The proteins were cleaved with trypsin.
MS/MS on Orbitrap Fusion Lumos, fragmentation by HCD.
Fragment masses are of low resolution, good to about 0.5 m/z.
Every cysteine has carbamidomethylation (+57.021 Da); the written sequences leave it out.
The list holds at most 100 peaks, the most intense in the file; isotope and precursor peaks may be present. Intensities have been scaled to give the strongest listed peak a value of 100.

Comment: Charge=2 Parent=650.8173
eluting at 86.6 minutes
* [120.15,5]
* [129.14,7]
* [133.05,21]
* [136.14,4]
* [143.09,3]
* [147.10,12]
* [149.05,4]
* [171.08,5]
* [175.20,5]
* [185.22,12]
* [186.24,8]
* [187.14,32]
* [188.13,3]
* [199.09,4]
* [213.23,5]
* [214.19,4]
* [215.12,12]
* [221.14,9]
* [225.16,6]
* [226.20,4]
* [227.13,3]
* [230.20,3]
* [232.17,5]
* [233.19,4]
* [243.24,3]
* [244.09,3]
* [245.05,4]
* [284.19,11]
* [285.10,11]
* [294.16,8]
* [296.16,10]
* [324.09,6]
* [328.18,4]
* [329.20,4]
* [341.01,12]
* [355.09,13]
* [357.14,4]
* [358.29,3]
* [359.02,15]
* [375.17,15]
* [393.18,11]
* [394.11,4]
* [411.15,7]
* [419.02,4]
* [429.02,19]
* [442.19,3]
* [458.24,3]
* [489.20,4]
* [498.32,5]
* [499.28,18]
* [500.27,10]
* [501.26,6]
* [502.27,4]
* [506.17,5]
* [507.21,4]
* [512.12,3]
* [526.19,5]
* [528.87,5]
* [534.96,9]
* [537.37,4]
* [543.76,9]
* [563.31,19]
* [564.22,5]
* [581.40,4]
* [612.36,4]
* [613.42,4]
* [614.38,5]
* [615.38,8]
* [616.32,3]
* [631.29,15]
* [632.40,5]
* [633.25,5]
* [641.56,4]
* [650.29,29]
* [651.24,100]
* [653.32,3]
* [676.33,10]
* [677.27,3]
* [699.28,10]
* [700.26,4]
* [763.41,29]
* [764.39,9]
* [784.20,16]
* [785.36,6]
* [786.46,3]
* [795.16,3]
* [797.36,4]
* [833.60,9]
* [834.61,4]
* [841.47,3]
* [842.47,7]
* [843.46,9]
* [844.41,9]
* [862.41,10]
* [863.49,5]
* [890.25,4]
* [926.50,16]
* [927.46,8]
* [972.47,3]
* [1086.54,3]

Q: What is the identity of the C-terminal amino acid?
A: K, that is, lysine.

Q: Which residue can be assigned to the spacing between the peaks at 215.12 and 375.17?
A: Observed 160.05, residue mass 160.03, matched to cysteine (C) with carbamidomethylation.

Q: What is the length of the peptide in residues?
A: A total of 11 residues.

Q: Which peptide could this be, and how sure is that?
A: DVCYSIGLVM[Oxidation]K [99%]

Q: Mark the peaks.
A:
mz,ion
187.14,a(2)
763.41,y(7)
563.31,y(5)
926.50,y(8)
375.17,b(3)
215.12,b(2)
147.10,y(1)
393.18,y(3)
676.33,y(6)
764.39,y(7) 13C
543.76,y(9)^2
294.16,y(2)
927.46,y(8) 13C
129.14,y(1)-H2O
564.22,y(5) 13C
506.17,y(4)
357.14,b(3)-H2O
136.14,immonium Y
394.11,y(3) 13C
677.27,y(6) 13C
1086.54,y(9)

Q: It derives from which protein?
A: F-box only protein 21 (Fbxo21, Q8VDH1), residues 500 to 510.

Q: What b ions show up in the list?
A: b2 and b3.

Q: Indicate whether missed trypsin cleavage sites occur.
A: Missed cleavages: none.

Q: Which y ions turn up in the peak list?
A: y1, y2, y3, y4, y5, y6, y7, y8 and y9.